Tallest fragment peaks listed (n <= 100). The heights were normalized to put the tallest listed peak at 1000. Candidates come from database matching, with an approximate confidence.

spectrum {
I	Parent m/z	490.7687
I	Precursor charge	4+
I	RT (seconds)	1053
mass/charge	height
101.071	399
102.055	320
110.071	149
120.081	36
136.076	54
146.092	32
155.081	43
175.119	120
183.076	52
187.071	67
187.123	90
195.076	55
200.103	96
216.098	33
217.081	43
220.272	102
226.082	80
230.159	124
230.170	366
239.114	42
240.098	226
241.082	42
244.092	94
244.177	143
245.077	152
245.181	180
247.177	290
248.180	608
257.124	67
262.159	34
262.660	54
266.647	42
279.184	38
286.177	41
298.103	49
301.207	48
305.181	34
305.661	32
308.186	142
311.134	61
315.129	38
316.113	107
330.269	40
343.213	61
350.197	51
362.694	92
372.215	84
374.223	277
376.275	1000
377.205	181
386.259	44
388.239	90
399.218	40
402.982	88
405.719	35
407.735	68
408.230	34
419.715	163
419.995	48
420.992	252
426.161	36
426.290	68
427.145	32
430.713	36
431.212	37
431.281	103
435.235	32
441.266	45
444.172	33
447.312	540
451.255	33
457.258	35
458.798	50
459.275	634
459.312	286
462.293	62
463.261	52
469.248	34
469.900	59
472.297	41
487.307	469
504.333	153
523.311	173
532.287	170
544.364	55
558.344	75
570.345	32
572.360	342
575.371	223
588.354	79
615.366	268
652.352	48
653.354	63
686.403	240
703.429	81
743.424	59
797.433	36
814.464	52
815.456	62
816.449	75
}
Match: [TMT6plex]-GSLQQADEAQQQAK[TMT6plex] 99%
Precursor error: +1.5 ppm
Explained intensity: 40%
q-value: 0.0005
Residues whose order the peaks leave open: G1-S2, D7-Q10
Ions assigned: 376.275 [y1 +K[TMT6plex]], 447.312 [y2 +A], 575.371 [y3 +Q], 703.429 [y4 +Q], 374.223 [b2 +[TMT6plex]-GS], 487.307 [b3 +L], 615.366 [b4 +Q], 743.424 [b5 +Q], 814.464 [b6 +A], 558.344 [y3-NH3], 686.403 [y4-NH3], 407.735 [y5-NH3^2+], 797.433 [b6-NH3], 459.312 [a3], 298.103 [internal-ADE-H2O], 315.129 [internal-QAD], 316.113 [internal-ADE], 444.172 [internal-QADE], 101.071 [imm. Q], 102.055 [imm. E], 230.170 [tag ion]

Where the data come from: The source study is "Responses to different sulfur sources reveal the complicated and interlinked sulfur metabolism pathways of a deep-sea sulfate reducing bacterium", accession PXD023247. The analysed material came from Oceanidesulfovibrio marinus. Sample conditions: run type: fraction series; strain: CS1; material: cells. For digestion, trypsin was used. Mass spectrometer: Q Exactive Plus. Fragmentation method: HCD.